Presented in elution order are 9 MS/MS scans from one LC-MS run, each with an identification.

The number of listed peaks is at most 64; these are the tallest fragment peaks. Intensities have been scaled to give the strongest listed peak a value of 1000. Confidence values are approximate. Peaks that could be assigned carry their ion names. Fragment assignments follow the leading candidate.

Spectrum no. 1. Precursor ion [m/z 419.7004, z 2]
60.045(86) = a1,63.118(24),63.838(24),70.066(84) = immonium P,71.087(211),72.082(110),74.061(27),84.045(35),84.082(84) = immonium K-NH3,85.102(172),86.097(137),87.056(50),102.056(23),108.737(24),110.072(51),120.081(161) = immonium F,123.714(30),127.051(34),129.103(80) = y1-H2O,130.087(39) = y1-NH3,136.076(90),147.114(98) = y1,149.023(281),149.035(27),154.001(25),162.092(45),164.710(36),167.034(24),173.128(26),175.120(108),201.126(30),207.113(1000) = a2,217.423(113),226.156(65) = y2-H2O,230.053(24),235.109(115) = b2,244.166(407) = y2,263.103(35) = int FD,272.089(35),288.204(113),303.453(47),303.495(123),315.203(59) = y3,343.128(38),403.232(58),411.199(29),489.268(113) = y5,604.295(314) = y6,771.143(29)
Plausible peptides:
1. SFDSSAPK: 99%
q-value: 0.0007
Protein match: Nopp140, isoform E (Nopp140, M9PFZ1)
Organism: Drosophila melanogaster
Precursor neutral mass: 837.386 Da
Order taken from the database: S1-F2

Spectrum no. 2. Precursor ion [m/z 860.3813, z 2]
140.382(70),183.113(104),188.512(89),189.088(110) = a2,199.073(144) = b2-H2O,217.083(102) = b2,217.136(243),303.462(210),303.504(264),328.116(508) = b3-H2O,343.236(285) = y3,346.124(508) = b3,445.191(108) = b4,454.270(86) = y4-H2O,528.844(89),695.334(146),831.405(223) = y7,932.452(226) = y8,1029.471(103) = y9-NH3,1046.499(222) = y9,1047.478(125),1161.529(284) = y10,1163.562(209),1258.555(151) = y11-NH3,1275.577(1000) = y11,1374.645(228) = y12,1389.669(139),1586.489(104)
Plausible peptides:
1. DTEVNDNTTEEEPVK: 99%
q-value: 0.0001
Protein match: type I protein arginine methyltransferase (Art3, Q9VFB3)
Organism: Drosophila melanogaster
Precursor neutral mass: 1718.748 Da
Order taken from the database: D1-T2, T9-E12, P13-K15

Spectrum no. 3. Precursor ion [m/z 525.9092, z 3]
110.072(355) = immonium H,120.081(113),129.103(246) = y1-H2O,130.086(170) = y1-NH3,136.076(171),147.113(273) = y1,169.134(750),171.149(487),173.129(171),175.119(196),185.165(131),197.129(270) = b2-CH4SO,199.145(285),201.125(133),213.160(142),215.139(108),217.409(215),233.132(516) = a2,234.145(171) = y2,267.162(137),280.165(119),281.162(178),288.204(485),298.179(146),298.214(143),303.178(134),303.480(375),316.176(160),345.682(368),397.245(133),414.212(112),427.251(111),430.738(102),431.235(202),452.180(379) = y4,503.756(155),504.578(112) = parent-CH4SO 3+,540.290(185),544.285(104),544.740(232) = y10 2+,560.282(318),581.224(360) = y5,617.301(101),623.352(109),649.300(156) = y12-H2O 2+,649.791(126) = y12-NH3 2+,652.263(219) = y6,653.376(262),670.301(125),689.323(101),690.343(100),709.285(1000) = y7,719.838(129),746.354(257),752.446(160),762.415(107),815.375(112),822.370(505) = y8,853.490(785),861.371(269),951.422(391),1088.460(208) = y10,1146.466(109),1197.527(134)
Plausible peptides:
1. M[+15.9949]IQVHELGAEGC[+58.0055]SK: 90%
Protein match: Protein transport protein SEC23 (Sec23, A0A0B4K5Z8)
Organism: Drosophila melanogaster
Precursor neutral mass: 1574.706 Da

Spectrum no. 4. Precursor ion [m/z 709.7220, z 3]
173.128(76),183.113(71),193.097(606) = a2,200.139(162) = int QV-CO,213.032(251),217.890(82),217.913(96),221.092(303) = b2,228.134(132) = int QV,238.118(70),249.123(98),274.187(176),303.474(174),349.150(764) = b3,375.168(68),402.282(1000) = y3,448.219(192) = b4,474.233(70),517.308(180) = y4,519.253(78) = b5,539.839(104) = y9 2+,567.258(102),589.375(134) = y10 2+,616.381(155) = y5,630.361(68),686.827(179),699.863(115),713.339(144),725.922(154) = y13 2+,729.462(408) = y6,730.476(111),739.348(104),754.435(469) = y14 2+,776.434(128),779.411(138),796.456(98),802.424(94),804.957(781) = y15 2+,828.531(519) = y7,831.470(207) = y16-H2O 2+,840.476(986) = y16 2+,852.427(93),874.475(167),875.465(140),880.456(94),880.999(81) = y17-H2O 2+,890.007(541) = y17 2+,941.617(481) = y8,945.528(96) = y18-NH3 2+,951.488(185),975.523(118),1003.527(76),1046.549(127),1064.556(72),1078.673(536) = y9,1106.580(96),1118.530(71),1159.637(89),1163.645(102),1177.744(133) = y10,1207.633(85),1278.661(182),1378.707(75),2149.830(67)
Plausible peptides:
1. GYQVATGGTDVHLVLVDVRK: 99%
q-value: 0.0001
Precursor neutral mass: 2126.144 Da
Order taken from the database: G1-Y2, G8-D10, V18-K20

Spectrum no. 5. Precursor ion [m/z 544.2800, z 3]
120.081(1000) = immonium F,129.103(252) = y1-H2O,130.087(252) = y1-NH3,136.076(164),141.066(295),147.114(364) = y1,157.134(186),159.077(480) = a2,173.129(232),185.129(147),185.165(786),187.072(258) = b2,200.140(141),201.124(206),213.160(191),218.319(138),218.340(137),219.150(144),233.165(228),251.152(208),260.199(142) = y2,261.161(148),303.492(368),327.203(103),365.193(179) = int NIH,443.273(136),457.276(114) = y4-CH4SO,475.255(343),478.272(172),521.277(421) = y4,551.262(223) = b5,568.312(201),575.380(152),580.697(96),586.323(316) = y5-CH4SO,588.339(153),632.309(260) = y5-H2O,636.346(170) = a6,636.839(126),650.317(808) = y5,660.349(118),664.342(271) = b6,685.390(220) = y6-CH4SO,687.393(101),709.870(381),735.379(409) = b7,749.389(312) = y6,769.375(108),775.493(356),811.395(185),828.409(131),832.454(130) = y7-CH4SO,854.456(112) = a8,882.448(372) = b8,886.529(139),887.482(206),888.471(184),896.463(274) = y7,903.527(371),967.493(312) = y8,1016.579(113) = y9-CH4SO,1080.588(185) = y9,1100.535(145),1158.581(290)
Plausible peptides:
1. GENIHIAFVENM[Oxidation]LK: 99%
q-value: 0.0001
Protein match: Cullin-2 (Cul2, Q9V9R2)
Organism: Drosophila melanogaster
Precursor neutral mass: 1629.818 Da
Order taken from the database: G1-E2, N3-H5, N11-M12

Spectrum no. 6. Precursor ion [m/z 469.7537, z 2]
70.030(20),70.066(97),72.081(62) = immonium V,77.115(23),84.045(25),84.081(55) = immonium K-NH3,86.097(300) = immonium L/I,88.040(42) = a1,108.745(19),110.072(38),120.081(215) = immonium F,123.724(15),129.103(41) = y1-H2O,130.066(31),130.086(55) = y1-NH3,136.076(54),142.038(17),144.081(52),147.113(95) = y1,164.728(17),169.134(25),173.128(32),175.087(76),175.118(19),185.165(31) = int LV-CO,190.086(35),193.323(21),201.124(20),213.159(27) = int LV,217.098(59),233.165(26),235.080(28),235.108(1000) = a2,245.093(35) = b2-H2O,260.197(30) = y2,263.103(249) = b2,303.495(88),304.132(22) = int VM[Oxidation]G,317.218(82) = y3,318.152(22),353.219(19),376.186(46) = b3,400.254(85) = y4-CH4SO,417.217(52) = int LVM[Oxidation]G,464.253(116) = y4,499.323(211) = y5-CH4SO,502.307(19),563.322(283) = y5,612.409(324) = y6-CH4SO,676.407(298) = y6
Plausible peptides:
1. DFLVM[Oxidation]GLK: 99%
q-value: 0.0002
Protein match: Importin subunit beta (Fs(2)Ket, O18388)
Organism: Drosophila melanogaster
Precursor neutral mass: 937.493 Da
Order taken from the database: D1-F2

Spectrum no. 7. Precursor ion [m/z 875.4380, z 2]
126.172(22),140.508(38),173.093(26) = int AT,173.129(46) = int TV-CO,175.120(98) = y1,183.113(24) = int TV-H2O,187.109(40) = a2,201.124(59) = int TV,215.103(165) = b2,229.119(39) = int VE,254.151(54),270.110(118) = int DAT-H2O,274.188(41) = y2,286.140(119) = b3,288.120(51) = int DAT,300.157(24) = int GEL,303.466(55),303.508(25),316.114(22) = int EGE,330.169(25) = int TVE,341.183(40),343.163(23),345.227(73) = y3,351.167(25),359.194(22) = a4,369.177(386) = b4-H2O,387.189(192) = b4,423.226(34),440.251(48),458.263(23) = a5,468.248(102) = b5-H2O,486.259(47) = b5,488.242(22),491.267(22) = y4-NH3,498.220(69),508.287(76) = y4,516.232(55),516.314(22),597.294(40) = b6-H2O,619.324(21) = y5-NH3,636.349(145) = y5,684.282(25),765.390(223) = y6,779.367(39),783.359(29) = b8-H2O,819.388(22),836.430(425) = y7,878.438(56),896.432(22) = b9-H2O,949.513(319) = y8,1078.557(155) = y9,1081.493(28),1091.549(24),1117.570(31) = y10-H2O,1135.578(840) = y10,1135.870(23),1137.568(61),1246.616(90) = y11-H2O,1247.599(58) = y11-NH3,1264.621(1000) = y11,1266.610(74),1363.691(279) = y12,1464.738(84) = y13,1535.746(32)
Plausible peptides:
1. VDATVEGELAEQYAVR: 99%
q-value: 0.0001
Protein match: Protein disulfide-isomerase (Pdi, P54399)
Organism: Drosophila melanogaster
Precursor neutral mass: 1748.861 Da
Order taken from the database: V1-D2

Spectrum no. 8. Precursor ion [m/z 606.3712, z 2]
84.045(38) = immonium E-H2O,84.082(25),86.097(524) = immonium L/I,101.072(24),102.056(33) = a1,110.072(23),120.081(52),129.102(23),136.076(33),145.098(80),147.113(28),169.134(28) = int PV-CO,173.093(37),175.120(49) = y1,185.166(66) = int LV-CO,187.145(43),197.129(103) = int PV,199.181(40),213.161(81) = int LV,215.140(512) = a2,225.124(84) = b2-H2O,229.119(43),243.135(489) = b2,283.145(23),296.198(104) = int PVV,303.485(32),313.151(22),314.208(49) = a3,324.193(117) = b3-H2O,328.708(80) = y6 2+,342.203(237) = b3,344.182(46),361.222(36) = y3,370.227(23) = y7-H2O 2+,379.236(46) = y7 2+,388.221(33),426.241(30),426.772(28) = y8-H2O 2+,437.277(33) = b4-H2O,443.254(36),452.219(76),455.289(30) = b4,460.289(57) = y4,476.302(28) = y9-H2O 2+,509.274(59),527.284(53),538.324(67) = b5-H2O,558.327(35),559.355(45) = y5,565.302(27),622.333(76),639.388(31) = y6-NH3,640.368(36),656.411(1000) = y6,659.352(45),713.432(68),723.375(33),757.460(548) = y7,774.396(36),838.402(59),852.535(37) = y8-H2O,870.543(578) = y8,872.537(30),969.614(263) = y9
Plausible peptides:
1. ELVLTPVVVSR: 99%
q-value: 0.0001
Protein match: Actin-related protein 2/3 complex subunit 4 (Arpc4, Q9VMH2)
Organism: Drosophila melanogaster
Precursor neutral mass: 1210.728 Da
Order taken from the database: E1-L2, V9-S10

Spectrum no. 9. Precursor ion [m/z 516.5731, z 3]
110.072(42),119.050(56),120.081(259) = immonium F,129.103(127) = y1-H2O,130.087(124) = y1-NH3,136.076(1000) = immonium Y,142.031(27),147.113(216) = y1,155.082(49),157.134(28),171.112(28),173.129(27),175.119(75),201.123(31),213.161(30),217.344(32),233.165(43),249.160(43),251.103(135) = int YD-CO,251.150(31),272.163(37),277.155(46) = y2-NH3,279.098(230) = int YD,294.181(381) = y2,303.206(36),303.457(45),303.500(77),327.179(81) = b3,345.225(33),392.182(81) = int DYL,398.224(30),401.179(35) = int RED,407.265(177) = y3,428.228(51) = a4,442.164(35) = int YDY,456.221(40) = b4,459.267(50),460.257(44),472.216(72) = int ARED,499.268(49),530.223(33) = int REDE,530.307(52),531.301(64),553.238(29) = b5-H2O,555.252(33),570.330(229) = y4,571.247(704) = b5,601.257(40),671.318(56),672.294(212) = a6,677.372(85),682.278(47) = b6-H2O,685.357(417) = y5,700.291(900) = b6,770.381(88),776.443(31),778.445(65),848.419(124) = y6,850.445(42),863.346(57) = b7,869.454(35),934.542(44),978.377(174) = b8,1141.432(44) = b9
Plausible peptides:
1. [Acetyl]-GAREDEYDYLFK: 99%
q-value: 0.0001
Precursor neutral mass: 1546.697 Da
Order taken from the database: G1-R3

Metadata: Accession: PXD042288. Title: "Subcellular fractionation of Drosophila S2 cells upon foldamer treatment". The sample was prepared from Drosophila melanogaster. Conditions of this sample: material: cultured cells; medium: Schneider's Drosophila medium; time: 48 h. Digestion: trypsin. Instrument used: Q Exactive HF. Fragmentation used: HCD.